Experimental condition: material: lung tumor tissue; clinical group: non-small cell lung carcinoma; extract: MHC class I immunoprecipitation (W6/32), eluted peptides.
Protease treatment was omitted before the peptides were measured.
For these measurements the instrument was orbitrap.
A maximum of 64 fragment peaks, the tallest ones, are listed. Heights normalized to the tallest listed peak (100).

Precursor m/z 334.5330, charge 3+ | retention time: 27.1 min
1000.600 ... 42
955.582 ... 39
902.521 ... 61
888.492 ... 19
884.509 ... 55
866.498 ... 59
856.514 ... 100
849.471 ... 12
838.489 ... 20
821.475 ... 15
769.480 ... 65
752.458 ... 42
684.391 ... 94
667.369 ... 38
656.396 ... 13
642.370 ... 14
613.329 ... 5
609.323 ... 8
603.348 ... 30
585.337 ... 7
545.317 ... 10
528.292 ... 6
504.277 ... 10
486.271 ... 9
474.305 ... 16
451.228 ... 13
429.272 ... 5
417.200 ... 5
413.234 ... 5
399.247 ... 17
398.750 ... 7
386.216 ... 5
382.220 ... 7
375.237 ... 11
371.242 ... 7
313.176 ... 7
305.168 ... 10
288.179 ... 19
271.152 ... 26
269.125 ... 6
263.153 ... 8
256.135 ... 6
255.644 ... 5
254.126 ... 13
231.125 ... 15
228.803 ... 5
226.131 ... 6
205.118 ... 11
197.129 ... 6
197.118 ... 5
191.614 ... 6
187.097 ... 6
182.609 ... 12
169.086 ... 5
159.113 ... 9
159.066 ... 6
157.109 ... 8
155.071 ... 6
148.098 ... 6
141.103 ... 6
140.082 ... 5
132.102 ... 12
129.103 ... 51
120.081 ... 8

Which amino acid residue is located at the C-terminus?
V, that is, valine.

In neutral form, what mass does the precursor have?
1000.577 Da. Working: subtract the proton mass 1.00728 from the m/z, then multiply by 3.

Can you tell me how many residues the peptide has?
Its length is 8 residues.

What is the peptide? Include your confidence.
1) RNKERISV | 0.99

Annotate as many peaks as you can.
191.614 [b3-NH3^2+], 205.118 [y2], 254.126 [b2-NH3], 255.644 [b4-H2O^2+], 256.135 [b4-NH3^2+], 271.152 [b2], 382.220 [b3-NH3], 399.247 [b3], 474.305 [y4], 486.271 [int(ERIS)], 528.292 [b4], 585.337 [y5-H2O], 603.348 [y5], 656.396 [a5], 667.369 [b5-NH3], 684.391 [b5], 856.514 [a7], 866.498 [b7-H2O], 884.509 [b7]

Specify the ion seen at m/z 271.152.
m/z 271.152 represents b2, namely the first 2 residues (RN), charge 1+.

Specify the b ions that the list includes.
b2, b3, b4, b5 and b7.

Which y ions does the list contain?
y2, y4 and y5.